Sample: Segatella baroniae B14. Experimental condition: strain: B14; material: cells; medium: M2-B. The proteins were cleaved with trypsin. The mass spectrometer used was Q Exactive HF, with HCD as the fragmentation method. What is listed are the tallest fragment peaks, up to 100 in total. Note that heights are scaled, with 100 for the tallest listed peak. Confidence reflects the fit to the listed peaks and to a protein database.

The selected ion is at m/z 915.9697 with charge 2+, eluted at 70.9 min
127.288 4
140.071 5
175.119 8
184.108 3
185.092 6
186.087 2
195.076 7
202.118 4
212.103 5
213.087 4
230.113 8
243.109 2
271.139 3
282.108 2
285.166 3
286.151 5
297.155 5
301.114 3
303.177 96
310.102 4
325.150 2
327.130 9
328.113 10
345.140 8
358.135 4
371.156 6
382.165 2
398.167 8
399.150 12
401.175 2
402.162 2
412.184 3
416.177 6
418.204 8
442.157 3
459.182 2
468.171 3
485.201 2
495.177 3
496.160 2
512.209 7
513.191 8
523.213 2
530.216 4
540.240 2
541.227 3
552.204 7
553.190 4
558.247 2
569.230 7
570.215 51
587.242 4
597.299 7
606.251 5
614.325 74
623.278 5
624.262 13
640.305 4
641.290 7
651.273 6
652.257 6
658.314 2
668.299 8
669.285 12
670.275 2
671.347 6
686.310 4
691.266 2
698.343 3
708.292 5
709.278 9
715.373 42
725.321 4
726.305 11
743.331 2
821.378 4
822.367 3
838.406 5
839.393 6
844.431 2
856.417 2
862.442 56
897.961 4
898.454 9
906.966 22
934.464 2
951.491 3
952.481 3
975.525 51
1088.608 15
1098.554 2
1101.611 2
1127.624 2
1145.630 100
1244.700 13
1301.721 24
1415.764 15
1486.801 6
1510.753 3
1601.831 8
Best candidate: QTDANGVGLLFTPVDQR (prob. 0.99)
Calculated mass: 1829.9272 Da; Bonds covered: 14 of 16; Source protein: Beta-galactosidase (PBR_1723, D8DW02); Species: Segatella baroniae; Residues the ladder does not order: Q1-T2, P13-V14
Peaks accounted for:
ion	m/z
y1	175.119
internal AN	186.087
a2	202.118
b2-H2O	212.103
b2-NH3	213.087
b2	230.113
internal ANG	243.109
internal NGV	271.139
y2-H2O	285.166
y2-NH3	286.151
internal DAN	301.114
y2	303.177
b3-H2O	327.130
b3-NH3	328.113
b3	345.140
internal DANG	358.135
b4-H2O	398.167
b4-NH3	399.150
y3-NH3	401.175
internal TDAN	402.162
b4	416.177
y3	418.204
b5-H2O	512.209
b5-NH3	513.191
b5	530.216
b6-H2O	569.230
b6-NH3	570.215
b6	587.242
y5-NH3	597.299
y5	614.325
a7	658.314
b7-H2O	668.299
b7-NH3	669.285
b7	686.310
y6-NH3	698.343
y6	715.373
b8-H2O	725.321
b8-NH3	726.305
b8	743.331
b9-H2O	838.406
b9-NH3	839.393
y7-H2O	844.431
b9	856.417
y7	862.442
precursor-H2O^2+	906.966
b10-H2O	951.491
b10-NH3	952.481
y8	975.525
y9	1088.608
b11-H2O	1098.554
y10-H2O	1127.624
y10	1145.630
y11	1244.700
y12	1301.721
y13	1415.764
y14	1486.801
b15-H2O	1510.753
y15	1601.831